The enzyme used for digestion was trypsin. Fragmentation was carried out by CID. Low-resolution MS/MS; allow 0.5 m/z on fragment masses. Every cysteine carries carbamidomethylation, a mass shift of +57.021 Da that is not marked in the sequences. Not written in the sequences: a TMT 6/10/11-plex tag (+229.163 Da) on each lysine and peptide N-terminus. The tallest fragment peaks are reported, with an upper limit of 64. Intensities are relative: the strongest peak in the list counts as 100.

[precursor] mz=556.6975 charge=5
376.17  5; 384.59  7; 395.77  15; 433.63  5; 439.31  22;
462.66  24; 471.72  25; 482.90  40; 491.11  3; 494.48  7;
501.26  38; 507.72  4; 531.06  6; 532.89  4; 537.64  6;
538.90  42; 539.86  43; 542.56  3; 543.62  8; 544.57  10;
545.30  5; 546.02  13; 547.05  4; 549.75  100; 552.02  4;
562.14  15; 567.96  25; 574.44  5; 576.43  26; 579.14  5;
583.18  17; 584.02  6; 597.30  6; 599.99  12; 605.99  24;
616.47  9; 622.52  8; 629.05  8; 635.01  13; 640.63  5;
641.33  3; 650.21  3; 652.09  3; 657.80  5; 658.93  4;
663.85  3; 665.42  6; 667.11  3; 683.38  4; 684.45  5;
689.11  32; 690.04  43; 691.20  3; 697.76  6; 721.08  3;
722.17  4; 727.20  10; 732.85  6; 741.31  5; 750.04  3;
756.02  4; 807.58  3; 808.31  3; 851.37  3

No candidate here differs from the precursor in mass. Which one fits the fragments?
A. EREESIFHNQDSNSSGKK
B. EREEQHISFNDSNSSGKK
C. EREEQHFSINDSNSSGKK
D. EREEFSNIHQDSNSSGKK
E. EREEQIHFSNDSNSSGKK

E - EREEQIHFSNDSNSSGKK.

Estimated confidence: secure, 99%
Assigned peaks:
395.77,y3++
439.31,y4++
482.90,y5++
538.90,b11+++
539.86,y6++
576.43,b7++
616.47,a3